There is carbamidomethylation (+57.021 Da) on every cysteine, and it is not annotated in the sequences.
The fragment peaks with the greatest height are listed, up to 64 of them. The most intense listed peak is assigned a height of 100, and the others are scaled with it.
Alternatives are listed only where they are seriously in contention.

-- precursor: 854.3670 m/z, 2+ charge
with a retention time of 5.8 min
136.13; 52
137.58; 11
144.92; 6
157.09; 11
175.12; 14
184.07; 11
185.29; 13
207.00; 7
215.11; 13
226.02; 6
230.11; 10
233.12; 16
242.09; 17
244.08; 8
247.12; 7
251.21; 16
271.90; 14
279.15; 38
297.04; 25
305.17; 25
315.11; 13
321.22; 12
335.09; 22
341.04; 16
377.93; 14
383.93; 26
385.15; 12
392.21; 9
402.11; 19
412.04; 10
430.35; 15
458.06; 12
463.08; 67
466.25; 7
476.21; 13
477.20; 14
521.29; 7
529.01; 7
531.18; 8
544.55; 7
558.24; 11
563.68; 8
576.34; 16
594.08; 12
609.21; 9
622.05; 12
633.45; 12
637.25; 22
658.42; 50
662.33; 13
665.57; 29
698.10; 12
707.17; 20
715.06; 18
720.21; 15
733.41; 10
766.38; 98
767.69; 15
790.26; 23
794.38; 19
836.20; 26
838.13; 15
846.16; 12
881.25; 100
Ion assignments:
175.12 → y1
335.09 → y2
463.08 → y3
766.38 → y6
881.25 → y7
558.24 → y9++
637.25 → y11++
279.15 → b2
157.09 → y1-H2O
251.21 → a2
Plausible peptides:
1. YDVGSAAYDTSDKCR - confident
Elemental formula: C70H106N20O28S
Theoretical neutral mass: 1706.7206 Da
Precursor mass error: -0.7 ppm
Stretches of unproven order: Y1-D2, V3-G4, S5-A6, A7-Y8, T10-D12

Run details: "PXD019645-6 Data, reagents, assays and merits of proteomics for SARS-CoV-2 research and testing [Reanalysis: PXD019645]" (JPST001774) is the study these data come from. Protease used: trypsin. Which instrument? Orbitrap Fusion Lumos. MS2 resolution: low (0.5 m/z tolerance).